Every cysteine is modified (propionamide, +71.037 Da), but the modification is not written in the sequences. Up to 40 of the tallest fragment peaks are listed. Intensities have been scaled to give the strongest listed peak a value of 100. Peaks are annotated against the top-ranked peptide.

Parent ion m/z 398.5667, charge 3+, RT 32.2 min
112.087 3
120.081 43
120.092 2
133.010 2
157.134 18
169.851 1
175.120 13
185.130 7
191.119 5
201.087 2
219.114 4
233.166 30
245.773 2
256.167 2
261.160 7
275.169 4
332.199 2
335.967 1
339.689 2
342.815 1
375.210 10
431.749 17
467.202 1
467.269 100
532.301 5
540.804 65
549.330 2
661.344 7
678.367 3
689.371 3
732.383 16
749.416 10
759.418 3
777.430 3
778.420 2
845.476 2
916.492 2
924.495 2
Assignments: y1 = 175.12, y4 = 549.33, y4^2 = 275.17, y5 = 678.37, y5^2 = 339.69, y6 = 749.42, y6^2 = 375.21, y7^2 = 431.75, y8^2 = 467.27, y9^2 = 540.80, b2 = 261.16, b3 = 332.20, y4-NH3 = 532.30, y5-NH3 = 661.34, y6-NH3 = 732.38, y7-NH3 = 845.48, y8-NH3 = 916.49, a2 = 233.17, AI-CO internal = 157.13, AI internal = 185.13, FA-CO internal = 191.12, AE internal = 201.09, FA internal = 219.11, AIA internal = 256.17, R-NH3 immonium = 112.09, F immonium = 120.08
Leading candidate: LFAIAEAFRR
Assignment confidence: 99%
Modified residues: none; Calculated mass: 1192.6717 Da; Precursor error: +5.5 ppm; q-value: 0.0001; Protein: Carbamoyl phosphate synthase large chain (carB, A0A1M6J1Q2); Residues: 432-441

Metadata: In terms of species, the sample is from Desulfofundulus sp. TPOSR. Sample details: strain: TPOSR (DSM 110707); genome: GCF_011393055.1; material: cells; treatment: lactate (20 mM) as electron donor; time: mid-exponential phase. Proteins were digested with trypsin. Instrument used: Orbitrap Exploris 480. Fragmentation used: HCD.